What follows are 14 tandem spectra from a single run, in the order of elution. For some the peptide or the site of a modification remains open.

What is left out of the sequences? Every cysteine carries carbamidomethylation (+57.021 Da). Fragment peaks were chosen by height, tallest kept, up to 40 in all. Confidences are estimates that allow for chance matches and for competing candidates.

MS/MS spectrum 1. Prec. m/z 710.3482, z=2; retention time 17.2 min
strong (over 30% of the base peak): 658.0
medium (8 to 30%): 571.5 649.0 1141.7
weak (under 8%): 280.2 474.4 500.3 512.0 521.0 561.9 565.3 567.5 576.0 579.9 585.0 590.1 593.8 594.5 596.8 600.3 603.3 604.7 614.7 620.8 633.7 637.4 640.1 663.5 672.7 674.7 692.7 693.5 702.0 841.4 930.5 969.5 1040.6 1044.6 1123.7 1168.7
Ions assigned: no ion series assigned
Assignment: no reliable match

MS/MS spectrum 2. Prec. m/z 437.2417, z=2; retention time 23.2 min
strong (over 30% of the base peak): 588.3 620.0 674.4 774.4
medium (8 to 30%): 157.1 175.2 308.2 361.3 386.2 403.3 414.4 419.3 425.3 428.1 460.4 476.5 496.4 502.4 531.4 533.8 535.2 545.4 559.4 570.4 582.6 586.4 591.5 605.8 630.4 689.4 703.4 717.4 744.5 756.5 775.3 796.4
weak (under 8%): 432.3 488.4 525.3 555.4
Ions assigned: 175.2 y1 | 361.3 y3 | 460.4 y4 | 531.4 y5 | 588.3 y6 | 717.4 y7 | 774.4 y8 | 157.1 b2 | 756.5 y8-H2O | 386.2 a5 | 775.3 y8 13C
Assignment: VGEGAVSVR (0.98)

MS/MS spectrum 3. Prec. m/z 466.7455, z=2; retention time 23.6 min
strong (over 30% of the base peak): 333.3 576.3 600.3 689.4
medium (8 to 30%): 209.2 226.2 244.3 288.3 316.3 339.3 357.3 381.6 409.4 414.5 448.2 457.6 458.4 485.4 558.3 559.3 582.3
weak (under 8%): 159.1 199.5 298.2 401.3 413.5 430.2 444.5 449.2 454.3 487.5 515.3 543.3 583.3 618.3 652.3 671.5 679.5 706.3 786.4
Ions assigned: 333.3 y2 | 448.2 y3 | 576.3 y4 | 689.4 y5 | 409.4 y6^2+ | 244.3 b2 | 357.3 b3 | 485.4 b4 | 600.3 b5 | 786.4 b6 | 316.3 y2-NH3 | 430.2 y3-H2O | 558.3 y4-H2O | 559.3 y4-NH3 | 671.5 y5-H2O | 226.2 b2-H2O | 339.3 b3-H2O | 582.3 b5-H2O | 159.1 imm. W | 449.2 y3 13C
Assignment: DKIQDWK (0.95)

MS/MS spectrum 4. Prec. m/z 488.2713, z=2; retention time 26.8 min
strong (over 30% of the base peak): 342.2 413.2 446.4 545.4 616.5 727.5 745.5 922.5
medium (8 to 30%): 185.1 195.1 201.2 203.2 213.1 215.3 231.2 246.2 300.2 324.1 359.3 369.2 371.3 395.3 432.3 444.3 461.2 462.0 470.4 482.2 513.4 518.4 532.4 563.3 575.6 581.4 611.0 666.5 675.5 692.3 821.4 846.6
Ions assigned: 246.2 y2 | 359.3 y3 | 446.4 y4 | 545.4 y5 | 616.5 y6 | 745.5 y7 | 846.6 y8 | 231.2 b2 | 213.1 b2-H2O | 342.2 b3-H2O | 413.2 b4-H2O | 203.2 a2
Assignment: ETEAVSLVK (0.99)

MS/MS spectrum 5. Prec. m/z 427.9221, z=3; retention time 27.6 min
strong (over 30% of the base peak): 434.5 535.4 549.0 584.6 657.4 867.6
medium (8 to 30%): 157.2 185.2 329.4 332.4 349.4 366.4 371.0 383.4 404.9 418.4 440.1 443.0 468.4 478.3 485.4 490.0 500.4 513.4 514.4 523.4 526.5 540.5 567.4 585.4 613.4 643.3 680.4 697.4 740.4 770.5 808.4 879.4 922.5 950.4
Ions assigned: 513.4 y4 | 657.4 y6 | 329.4 y6^2+ | 770.5 y7 | 867.6 y8 | 434.5 y8^2+ | 584.6 y11^2+ | 157.2 y1-H2O
Assignment: LTAEPLGSPLKR (0.85)

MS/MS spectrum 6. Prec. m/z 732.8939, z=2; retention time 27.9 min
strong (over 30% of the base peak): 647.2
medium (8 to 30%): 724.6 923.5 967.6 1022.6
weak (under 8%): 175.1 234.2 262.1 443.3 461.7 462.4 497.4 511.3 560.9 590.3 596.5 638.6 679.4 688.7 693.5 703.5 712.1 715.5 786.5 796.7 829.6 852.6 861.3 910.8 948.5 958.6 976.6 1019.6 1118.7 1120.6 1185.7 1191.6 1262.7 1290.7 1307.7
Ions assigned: 175.1 y1 | 786.5 y7 | 923.5 y8 | 462.4 y8^2+ | 1022.6 y9 | 647.2 y11^2+ | 443.3 b4 | 679.4 b6 | 1120.6 b10 | 560.9 b10^2+ | 1191.6 b11 | 1290.7 b12 | 1262.7 a12 | 724.6 prec-NH3^2+
Assignment: GDNRVHGWVVAVR (0.99)

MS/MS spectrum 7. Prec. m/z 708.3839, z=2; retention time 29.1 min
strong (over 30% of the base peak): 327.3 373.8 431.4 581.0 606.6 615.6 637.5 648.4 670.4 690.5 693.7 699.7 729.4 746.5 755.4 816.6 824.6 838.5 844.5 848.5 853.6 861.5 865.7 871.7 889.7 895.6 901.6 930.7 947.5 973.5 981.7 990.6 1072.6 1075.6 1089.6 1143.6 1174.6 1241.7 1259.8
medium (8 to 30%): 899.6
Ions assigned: 746.5 y7 | 373.8 y7^2+ | 861.5 y8 | 431.4 y8^2+ | 990.6 y9 | 1089.6 y10 | 581.0 y11^2+ | 637.5 y12^2+ | 327.3 b4 | 670.4 b7 | 1241.7 b13 | 699.7 prec-H2O^2+
Assignment: AALAVEDALSGSRR (0.99)

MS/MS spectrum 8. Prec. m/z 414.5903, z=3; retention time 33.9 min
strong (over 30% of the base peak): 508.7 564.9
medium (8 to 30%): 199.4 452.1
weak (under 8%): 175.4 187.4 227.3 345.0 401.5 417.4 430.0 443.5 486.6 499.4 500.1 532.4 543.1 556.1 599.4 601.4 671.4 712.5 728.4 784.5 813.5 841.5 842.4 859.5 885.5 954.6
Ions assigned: no ion series assigned
Assignment: not identified

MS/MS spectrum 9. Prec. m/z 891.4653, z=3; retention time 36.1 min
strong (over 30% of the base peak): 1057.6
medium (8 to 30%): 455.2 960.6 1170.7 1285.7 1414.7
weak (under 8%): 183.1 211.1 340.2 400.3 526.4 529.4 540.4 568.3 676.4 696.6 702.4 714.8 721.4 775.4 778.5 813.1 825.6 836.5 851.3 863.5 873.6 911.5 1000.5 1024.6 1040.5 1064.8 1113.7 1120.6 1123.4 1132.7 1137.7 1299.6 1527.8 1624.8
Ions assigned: no ion series assigned
Assignment: not identified

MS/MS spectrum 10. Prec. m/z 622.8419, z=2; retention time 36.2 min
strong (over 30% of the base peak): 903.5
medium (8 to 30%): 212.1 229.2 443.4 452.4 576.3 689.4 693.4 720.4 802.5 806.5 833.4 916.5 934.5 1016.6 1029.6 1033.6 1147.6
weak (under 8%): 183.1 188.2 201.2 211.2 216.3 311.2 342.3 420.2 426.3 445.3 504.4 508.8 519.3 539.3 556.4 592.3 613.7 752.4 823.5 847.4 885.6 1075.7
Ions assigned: 420.2 y3 | 519.3 y4 | 576.3 y5 | 689.4 y6 | 802.5 y7 | 916.5 y8 | 1029.6 y9 | 216.3 b2 | 443.4 b4 | 556.4 b5 | 311.2 b3-H2O | 426.3 b4-NH3 | 539.3 b5-NH3 | 188.2 a2
Assignment: NTLNLLGVMNR (0.99)

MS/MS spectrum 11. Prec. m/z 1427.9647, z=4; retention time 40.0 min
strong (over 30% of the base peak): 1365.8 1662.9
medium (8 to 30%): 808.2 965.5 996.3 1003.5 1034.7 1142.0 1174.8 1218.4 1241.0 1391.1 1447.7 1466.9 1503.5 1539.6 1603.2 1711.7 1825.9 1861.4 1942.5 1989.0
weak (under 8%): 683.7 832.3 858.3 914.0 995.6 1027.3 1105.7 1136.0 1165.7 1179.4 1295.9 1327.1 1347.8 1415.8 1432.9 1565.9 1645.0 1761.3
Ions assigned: no ion series assigned
Assignment: none found

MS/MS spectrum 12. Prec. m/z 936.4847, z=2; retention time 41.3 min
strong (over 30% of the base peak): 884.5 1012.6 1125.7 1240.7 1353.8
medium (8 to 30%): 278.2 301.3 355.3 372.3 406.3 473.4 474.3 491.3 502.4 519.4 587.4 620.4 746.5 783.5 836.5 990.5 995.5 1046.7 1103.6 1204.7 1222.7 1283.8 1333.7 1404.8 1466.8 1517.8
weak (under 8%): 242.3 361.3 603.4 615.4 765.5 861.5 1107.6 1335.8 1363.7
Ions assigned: 301.3 y3 | 372.3 y4 | 473.4 y5 | 620.4 y6 | 783.5 y7 | 884.5 y8 | 1012.6 y9 | 1125.7 y10 | 1240.7 y11 | 1353.8 y12 | 1466.8 y13 | 406.3 b4 | 519.4 b5 | 355.3 y4-NH3 | 603.4 y6-NH3 | 765.5 y7-H2O | 995.5 y9-NH3 | 1107.6 y10-H2O | 1222.7 y11-H2O | 1335.8 y12-H2O | 502.4 b5-NH3 | 615.4 b6-NH3 | 491.3 a5
Assignment: AGYNLLDLQTYFTAGPK (0.99)

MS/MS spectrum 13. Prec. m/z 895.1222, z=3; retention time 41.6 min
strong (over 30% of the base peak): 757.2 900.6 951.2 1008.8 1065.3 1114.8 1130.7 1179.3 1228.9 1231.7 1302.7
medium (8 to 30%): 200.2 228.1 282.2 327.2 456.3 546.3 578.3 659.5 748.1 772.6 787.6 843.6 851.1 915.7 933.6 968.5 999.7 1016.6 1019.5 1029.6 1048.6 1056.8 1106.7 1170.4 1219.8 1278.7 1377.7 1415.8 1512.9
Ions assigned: 578.3 y5 | 851.1 y14^2+ | 915.7 y15^2+ | 951.2 y16^2+ | 1008.8 y17^2+ | 1065.3 y18^2+ | 1114.8 y19^2+ | 1179.3 y20^2+ | 1228.9 y21^2+ | 228.1 b2 | 327.2 b3 | 456.3 b4 | 1016.6 y9-NH3 | 1278.7 y11-NH3 | 999.7 y17-H2O^2+ | 1170.4 y20-H2O^2+ | 200.2 a2 | 1219.8 b21^2+ or y21-H2O^2+
Assignment: NIVEVLDAEQNYYVALRDFANAR (0.90)

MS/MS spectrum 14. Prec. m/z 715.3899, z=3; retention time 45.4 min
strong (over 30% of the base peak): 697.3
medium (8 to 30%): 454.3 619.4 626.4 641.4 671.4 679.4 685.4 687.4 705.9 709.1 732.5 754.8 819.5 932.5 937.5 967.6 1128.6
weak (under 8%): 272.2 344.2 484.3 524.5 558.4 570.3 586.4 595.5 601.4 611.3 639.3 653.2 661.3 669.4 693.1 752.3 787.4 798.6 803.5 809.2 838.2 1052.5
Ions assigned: no ion series assigned
Assignment: none found

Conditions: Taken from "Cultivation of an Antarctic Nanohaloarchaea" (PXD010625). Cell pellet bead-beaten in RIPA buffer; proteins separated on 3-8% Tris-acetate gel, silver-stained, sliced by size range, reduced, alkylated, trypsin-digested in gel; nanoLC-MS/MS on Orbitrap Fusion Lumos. Experimental condition: run type: fraction series; organism: Candidatus Nanohaloarchaeum antarcticus with Halorubrum lacusprofundi (enrichment co-culture); material: cells (whole cell protein extract); extract: SDS-PAGE gel slice, in-gel trypsin digest; fraction: gel slice below 52 kDa. The protease used was trypsin. Acquisition was done on Orbitrap Fusion Lumos. Fragment tolerance: 0.5 m/z.